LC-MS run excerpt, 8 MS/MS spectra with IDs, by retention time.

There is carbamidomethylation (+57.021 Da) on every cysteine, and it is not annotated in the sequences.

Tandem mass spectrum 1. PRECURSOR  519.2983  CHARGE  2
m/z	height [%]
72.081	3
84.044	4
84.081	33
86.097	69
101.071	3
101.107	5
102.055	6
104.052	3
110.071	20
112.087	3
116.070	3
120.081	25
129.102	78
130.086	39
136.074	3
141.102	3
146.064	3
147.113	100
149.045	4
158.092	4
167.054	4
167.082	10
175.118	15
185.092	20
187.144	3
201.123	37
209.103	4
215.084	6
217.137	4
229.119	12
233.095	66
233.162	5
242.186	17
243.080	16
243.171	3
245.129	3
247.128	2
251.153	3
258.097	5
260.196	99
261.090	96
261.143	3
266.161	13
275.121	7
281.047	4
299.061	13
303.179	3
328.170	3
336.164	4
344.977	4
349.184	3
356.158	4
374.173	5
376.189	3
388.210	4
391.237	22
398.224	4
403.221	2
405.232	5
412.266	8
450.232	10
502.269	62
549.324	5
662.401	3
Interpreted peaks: 147.113 y1 +K | 412.266 y3 +HK | 549.324 y4 +H | 662.401 y5 +L | 229.119 b2 +DL | 376.189 b3 +F | 129.102 y1-H2O | 130.086 y1-NH3 | 201.123 a2 | 388.210 internal LHH | 403.221 internal HHK | 84.081 K-NH3 immonium | 86.097 L/I immonium | 101.107 K immonium | 110.071 H immonium | 120.081 F immonium
Peptide: DLFLHHKK, good, 95%

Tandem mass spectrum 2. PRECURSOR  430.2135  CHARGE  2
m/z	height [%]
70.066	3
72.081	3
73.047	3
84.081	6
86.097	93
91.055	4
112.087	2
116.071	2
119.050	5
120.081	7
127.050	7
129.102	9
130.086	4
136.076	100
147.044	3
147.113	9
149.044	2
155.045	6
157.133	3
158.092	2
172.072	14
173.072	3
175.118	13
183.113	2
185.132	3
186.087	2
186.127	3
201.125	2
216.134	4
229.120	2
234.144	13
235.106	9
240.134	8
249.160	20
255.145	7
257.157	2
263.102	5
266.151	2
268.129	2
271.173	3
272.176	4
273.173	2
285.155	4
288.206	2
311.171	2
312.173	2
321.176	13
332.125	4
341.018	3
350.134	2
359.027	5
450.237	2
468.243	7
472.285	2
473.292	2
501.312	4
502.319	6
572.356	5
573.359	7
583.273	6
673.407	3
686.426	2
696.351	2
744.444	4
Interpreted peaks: 147.113 y1 +K | 234.144 y2 +S | 321.176 y3 +S | 468.243 y4 +F | 583.273 y5 +D | 696.351 y6 +L | 129.102 y1-H2O | 130.086 y1-NH3 | 216.134 y2-H2O | 450.237 y4-H2O | 249.160 a2 | 201.125 internal LD-CO | 229.120 internal LD | 235.106 internal FS | 263.102 internal DF | 332.125 internal DFS-H2O | 350.134 internal DFS | 84.081 K-NH3 immonium | 86.097 L/I immonium | 120.081 F immonium | 136.076 Y immonium
Peptide: YLDFSSK, firm, 99%

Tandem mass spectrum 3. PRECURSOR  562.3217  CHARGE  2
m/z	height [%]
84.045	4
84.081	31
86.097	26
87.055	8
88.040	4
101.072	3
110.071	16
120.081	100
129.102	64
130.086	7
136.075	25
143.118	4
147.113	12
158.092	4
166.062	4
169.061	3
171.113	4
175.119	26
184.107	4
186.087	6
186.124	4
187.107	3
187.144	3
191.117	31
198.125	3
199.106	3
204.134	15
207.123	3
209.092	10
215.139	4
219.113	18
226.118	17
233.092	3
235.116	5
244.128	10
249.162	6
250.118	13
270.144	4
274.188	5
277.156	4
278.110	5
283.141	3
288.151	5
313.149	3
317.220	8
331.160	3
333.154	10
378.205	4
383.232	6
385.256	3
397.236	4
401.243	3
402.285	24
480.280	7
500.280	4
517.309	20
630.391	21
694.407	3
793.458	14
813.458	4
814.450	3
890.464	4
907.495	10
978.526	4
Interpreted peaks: 147.113 y1 +K | 204.134 y2 +G | 317.220 y3 +L | 480.280 y4 +Y | 694.407 y6 +TI | 244.128 b2 +DK | 331.160 b3 +S | 129.102 y1-H2O | 130.086 y1-NH3 | 186.124 y2-H2O | 187.107 y2-NH3 | 226.118 b2-H2O | 313.149 b3-H2O | 88.040 a1 | 84.081 K-NH3 immonium | 86.097 L/I immonium | 136.075 Y immonium
Peptide: DKSVTIYLGK, firm, 99%

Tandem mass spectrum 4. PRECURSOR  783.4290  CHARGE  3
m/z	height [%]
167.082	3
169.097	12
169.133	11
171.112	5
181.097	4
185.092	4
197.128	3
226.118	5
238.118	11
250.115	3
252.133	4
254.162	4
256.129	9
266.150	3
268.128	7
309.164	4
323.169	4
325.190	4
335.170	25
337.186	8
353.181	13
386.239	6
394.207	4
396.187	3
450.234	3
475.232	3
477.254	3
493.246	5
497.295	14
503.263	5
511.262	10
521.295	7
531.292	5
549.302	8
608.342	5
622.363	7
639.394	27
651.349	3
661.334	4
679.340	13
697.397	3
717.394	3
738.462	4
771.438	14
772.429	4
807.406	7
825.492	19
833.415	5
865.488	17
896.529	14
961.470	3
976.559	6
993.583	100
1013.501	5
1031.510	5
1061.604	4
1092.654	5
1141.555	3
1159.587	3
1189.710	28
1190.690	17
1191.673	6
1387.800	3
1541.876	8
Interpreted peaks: 386.239 y4 | 639.394 y6 +PR | 738.462 y7 +V | 825.492 y8 +S | 896.529 y9 +A | 993.583 y10 +P | 497.295 y10(2+) | 1092.654 y11 +V | 1189.710 y12 +P | 1387.800 y14 +PT | 1541.876 y16 +PG | 771.438 y16(2+) | 226.118 b3 +GAP | 807.406 b10 | 961.470 b12 +PG | 1159.587 b14 +PT | 622.363 y6-NH3 | 976.559 y10-NH3 | 396.187 b5-H2O | 1141.555 b14-H2O | 167.082 internal PS-H2O | 169.097 internal AP | 169.133 internal PV-CO | 185.092 internal PS | 197.128 internal PV | 238.118 internal APS-H2O | 252.133 internal PGP | 254.162 internal PR | 256.129 internal APS | 266.150 internal PAP | 323.169 internal GPAP | 337.186 internal PAPA | 353.181 internal PGPT | 450.234 internal PGPTP | 549.302 internal PGPTPV
Peptide: GAPSTGPAPAPGPTPVPASVPRPAAK, good, 90%

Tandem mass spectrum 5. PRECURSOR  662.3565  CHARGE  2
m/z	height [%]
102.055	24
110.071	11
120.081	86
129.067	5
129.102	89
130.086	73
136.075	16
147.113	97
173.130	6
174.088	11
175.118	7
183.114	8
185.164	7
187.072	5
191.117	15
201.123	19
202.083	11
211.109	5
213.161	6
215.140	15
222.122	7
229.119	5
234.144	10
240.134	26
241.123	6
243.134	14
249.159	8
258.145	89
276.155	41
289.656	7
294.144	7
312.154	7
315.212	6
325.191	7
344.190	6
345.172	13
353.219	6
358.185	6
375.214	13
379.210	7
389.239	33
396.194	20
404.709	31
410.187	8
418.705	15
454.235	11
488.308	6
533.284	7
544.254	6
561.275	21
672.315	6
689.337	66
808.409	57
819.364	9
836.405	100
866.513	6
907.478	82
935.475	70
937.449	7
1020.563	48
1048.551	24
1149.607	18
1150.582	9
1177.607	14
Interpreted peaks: 147.113 y1 +K | 276.155 y2 +E | 389.239 y3 +L | 488.308 y4 +V | 375.214 b3 +AFR | 561.275 b5 +GE | 689.337 b6 +Q | 345.172 b6(2+) | 836.405 b7 +F | 418.705 b7(2+) | 935.475 b8 +V | 1048.551 b9 +L | 1177.607 b10 +E | 129.102 y1-H2O | 130.086 y1-NH3 | 258.145 y2-H2O | 358.185 b3-NH3 | 544.254 b5-NH3 | 672.315 b6-NH3 | 410.187 b7-NH3(2+) | 191.117 a2 | 533.284 a5 | 808.409 a7 | 907.478 a8 | 1020.563 a9 | 1149.607 a10 | 185.164 internal VL-CO | 187.072 internal GE | 213.161 internal VL | 215.140 internal LE-CO | 243.134 internal LE | 102.055 E immonium | 120.081 F immonium
Peptide: AFRGEQFVLEK, firm, 99%

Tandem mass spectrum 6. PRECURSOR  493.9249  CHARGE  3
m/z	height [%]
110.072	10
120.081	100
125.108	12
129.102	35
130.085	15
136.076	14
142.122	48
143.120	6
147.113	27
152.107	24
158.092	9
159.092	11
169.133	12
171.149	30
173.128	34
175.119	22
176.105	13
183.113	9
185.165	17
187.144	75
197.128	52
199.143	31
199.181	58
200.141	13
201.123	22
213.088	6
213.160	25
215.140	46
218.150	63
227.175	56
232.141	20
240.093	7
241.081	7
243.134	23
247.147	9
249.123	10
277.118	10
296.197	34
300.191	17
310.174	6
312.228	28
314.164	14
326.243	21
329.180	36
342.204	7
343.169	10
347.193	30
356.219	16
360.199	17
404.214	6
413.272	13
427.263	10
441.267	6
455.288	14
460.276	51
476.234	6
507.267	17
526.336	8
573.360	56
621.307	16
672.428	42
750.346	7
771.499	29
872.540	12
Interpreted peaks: 175.119 y1 +R | 232.141 y2 +G | 360.199 y3 +Q | 507.267 y4 +F | 621.307 y5 +N | 750.346 y6 +E | 227.175 b2 +LI | 326.243 b3 +V | 158.092 y1-NH3 | 343.169 y3-NH3 | 199.181 a2 | 120.081 F immonium
Peptide: LIVFEQENFQGR, firm, 99%

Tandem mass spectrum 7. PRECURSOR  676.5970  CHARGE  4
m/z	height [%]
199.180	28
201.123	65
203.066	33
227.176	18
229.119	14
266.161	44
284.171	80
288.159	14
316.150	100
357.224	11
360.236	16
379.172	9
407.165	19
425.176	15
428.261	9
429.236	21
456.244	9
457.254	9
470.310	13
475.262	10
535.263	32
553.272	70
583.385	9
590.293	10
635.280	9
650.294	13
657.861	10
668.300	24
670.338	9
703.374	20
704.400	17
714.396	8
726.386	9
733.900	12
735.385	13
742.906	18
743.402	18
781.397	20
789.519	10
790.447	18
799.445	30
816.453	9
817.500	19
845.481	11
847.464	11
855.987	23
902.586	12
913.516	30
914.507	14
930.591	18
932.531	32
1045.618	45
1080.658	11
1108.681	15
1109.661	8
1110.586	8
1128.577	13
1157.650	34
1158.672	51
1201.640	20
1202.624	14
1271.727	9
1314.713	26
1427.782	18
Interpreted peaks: 360.236 y3 +KGR | 475.262 y4 +D | 590.293 y5 +D | 703.374 y6 +I | 816.453 y7 +I | 913.516 y8 +P | 457.254 y8(2+) | 1157.650 y10 +PF | 229.119 b2 +DI | 799.445 y7-NH3 | 201.123 a2
Peptide: DINAYNGETPTEKLPFPIIDDKGR, good, 90%
Probable co-eluting peptide: SDILLSLRPLHIDGPDHK (3+), giving 203.066 b2 | 284.171 y2 | 316.150 b3 | 429.236 b4 | 553.272 y5 | 668.300 y6 | 1108.681 b10 | 1128.577 y10

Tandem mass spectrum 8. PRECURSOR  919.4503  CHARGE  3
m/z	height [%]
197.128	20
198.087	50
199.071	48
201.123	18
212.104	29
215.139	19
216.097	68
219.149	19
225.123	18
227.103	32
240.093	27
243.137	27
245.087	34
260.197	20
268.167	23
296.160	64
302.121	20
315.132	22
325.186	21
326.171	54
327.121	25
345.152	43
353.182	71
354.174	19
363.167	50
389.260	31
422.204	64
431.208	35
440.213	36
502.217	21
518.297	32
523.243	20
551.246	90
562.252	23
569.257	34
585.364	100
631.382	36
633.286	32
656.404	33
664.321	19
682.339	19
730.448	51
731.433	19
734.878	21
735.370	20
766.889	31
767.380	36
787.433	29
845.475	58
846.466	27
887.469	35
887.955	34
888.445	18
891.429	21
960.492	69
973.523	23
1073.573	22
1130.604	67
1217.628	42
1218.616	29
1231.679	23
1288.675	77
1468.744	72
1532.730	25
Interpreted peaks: 518.297 y4 | 631.382 y5 +L | 730.448 y6 +V | 845.475 y7 +D | 960.492 y8 +D | 1073.573 y9 +L | 1130.604 y10 +G | 1288.675 y12 +GT | 766.889 y14(2+) +PM(+15.99) | 225.123 b2 +(-17.03)-QL | 296.160 b3 +A | 353.182 b4 +G | 440.213 b5 +S | 569.257 b6 +E | 682.339 b7 +L | 422.204 b5-H2O | 551.246 b6-H2O | 664.321 b7-H2O | 197.128 a2 | 268.167 a3 | 325.186 a4 | 198.087 internal AGS-H2O | 216.097 internal AGS | 315.132 internal QAD
Peptide: (-17.03)-QLAGSELEQADVPM(+15.99)GTGLDDVLETIR, firm, 99%

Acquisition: In terms of species, the sample is from Mus musculus. The study asks how diabetes changes the retinal proteome and O-glycoproteome in mice. Retinas from streptozotocin-induced diabetic and vehicle-treated control mice were taken 12 weeks after injection and analysed by global GeLC-MS/MS proteomics, with a separate O-glycan enriched workflow. Recorded for this sample: strain: C57BL/6J; material: retina; extract: global proteome (no glycan enrichment). Proteins were cut into peptides with trypsin. Recorded with HCD fragmentation (instrument: LTQ Orbitrap Velos).